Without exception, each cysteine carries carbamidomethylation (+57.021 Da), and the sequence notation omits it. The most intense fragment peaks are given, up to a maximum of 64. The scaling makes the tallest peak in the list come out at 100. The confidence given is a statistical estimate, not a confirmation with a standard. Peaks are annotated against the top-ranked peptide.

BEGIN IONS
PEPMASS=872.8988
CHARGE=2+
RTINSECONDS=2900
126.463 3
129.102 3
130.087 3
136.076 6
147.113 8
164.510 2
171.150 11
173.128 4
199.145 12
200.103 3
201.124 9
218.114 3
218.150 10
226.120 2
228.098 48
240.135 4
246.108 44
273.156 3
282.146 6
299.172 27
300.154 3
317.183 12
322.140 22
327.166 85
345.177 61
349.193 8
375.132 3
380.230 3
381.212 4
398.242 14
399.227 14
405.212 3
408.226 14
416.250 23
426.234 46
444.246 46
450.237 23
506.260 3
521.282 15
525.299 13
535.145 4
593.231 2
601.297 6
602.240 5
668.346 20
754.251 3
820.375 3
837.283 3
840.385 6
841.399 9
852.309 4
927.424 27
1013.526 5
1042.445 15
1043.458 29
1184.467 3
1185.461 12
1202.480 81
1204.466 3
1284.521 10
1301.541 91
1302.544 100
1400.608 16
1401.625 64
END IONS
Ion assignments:
1302.544,y12+i
1301.541,y12
327.166,b4-H2O
1202.480,y11
345.177,b4
228.098,b3-H2O
444.246,b5
426.234,b5-H2O
246.108,b3
927.424,y9
416.250,a5
450.237,y4
668.346,y6
1400.608,y13
1042.445,y10
521.282,y5
525.299,b6-H2O
199.145,int(VV)
317.183,a4
1185.461,y11-NH3
171.150,int(VV-CO)
218.150,y2
1284.521,y12-NH3
201.124,y2-NH3
349.193,y3
147.113,y1
840.385,y8
1184.467,y11-H2O
129.102,y1-H2O
130.087,y1-NH3
218.114,a3
375.132,int(VCD)
820.375,y16-H2O²⁺
593.231,y11-NH3²⁺
Plausible peptides:
1. SGTVVVCDSGDFATMAK	99%
Elemental formula: C72H117N19O27S2 | Monoisotopic mass: 1743.7808 Da | Intensity explained: 76% | Backbone bonds with an ion: 13 of 16 | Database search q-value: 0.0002 | Taxon: Sordaria macrospora | Precursor neutral mass: 1743.783 Da | Residues the ladder does not order: S1-T3, G10-D11

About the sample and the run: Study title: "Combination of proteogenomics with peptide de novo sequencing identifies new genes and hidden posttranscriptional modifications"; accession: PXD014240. The sample was obtained from Sordaria macrospora. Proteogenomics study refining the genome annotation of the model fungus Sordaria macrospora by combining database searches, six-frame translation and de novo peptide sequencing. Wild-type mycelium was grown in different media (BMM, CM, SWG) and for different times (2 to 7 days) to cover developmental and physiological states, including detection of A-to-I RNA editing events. The sample: strain: R19027 (wild type); genotype: wild type; genome: PRJNA391581; material: mycelium; time: 7 days; medium: BMM liquid medium; method: trypsin digestion, pH 8. Protease used: trypsin.